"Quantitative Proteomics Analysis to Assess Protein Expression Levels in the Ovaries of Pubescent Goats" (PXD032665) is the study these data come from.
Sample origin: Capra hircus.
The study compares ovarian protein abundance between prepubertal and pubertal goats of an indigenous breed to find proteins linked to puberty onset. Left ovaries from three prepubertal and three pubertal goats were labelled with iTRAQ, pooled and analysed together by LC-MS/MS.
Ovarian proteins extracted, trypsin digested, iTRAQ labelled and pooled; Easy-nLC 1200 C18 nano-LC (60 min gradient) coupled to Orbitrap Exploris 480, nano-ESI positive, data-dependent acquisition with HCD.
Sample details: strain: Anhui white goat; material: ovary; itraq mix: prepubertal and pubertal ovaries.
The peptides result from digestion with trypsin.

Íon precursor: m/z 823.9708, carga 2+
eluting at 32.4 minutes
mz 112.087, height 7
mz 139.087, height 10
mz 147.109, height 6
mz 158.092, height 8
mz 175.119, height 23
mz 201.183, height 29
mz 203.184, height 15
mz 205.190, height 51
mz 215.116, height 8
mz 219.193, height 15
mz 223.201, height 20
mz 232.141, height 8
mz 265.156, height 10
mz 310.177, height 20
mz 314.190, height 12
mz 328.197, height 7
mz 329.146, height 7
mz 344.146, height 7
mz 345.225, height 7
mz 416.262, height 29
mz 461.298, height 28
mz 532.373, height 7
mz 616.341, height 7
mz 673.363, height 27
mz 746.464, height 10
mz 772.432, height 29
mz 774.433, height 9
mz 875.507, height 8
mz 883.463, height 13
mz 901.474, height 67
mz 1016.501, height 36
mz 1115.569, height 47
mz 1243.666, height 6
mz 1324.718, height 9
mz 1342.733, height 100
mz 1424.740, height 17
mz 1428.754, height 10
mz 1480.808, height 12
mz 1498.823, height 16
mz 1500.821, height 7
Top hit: VK[iTRAQ8plex]VDEVGAEALGR (very strong)
PTMs: an iTRAQ 8-plex tag on K2
Precursor mass error: -2.1 ppm
Matched intensity: 47%
Observed mass: 1645.927 Da
Residues the ladder does not order: A8-E9
Matched peaks: y9 901.47, y11 1115.57, y10 1016.50, y8 772.43, y4 416.26, y7 673.36, y1 175.12, y9-H2O 883.46, y12++ 774.43, y2 232.14, y1-NH3 158.09, b5 875.51, y2-NH3 215.12, b2 532.37, y3-NH3 328.20, int VDE 344.15, int GAEA 329.15, immonium R-NH3 112.09, y6 616.34, y3 345.23